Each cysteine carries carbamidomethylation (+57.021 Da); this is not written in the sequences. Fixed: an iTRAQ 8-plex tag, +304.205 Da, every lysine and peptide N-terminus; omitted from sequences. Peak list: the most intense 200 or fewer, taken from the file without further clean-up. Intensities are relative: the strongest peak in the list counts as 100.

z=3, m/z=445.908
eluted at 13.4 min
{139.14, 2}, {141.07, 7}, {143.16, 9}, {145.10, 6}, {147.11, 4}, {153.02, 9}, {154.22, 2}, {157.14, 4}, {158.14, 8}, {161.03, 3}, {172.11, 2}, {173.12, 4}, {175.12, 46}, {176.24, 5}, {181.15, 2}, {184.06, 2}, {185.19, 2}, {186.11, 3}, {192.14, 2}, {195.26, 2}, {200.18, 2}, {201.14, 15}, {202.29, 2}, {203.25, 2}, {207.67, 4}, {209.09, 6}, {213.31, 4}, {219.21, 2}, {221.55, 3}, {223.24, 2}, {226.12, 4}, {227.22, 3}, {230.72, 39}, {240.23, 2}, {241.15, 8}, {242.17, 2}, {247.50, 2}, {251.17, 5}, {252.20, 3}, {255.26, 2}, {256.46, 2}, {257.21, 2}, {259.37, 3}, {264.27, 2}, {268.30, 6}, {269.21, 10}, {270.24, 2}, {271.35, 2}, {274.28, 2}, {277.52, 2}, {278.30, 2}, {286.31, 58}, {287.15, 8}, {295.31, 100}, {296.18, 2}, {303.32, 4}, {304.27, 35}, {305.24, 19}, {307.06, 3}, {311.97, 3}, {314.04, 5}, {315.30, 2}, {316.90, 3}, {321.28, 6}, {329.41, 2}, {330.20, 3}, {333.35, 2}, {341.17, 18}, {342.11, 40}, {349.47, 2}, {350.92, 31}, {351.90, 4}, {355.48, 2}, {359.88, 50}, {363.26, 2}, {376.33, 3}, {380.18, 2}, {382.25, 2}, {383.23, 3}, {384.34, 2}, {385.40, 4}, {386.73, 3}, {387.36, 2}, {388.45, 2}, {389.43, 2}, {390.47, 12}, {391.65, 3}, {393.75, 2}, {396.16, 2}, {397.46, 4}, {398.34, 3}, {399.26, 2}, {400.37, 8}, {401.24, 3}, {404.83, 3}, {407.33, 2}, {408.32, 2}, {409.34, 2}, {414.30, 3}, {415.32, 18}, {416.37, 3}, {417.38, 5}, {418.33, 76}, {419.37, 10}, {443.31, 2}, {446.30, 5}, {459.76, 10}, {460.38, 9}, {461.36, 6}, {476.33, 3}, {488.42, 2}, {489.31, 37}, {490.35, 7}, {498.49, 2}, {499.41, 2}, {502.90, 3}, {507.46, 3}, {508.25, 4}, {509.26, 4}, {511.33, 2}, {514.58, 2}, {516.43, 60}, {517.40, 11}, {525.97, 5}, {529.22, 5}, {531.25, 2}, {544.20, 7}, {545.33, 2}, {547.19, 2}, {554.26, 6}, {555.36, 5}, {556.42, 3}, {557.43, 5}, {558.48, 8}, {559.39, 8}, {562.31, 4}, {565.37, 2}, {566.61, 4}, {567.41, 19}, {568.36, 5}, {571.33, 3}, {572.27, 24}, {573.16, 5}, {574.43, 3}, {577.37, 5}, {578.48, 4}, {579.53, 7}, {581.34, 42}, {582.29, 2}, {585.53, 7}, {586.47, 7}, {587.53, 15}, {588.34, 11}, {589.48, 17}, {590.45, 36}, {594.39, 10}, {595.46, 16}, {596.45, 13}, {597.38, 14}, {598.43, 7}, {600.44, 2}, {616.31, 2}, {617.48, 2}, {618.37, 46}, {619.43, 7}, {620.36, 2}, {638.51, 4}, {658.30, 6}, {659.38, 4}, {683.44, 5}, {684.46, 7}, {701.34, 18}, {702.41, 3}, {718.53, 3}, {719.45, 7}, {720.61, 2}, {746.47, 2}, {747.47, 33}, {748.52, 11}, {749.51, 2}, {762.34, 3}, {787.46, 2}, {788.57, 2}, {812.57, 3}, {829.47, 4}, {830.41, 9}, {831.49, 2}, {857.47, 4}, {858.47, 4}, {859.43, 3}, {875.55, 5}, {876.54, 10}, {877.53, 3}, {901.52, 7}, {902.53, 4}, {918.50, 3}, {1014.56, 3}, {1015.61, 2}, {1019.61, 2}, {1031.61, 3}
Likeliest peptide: LAEEERER (0.99)
Mods: only the fixed ones
Chemical formula: C48[13C]7H94N17[15N]O20
Bond coverage: 7 of 7
Measured neutral mass: 1334.702 Da
Residues whose order the peaks leave open: none
Fragment annotation: 175.12 is y1 | 304.27 is y2 | 460.38 is y3 | 230.72 is y3(2+) | 589.48 is y4 | 295.31 is y4(2+) | 359.88 is y5(2+) | 918.50 is y7 | 459.76 is y7(2+) | 418.33 is b1 | 489.31 is b2 | 618.37 is b3 | 747.47 is b4 | 876.54 is b5 | 581.34 is b7(2+) | 158.14 is y1-NH3 | 701.34 is y5-NH3 | 830.41 is y6-NH3 | 415.32 is y6-H2O(2+) | 590.45 is a3 | 572.27 is y4-NH3 or b7-H2O(2+) | 419.37 is b1 iso1 | 490.35 is b2 iso1 | 619.43 is b3 iso1 | 702.41 is y5-NH3 iso1 | 748.52 is b4 iso1 | 831.49 is y6-NH3 iso1 | 877.53 is b5 iso1

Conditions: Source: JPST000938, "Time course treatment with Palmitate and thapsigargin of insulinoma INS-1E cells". Sample origin: Rattus rattus. Recorded for this sample: material: INS-1E insulinoma cells; strain: INS-1E. Protease for the digest: trypsin. Spectra were recorded on LTQ Orbitrap Velos using CID fragmentation. Fragment tolerance: 0.5 m/z.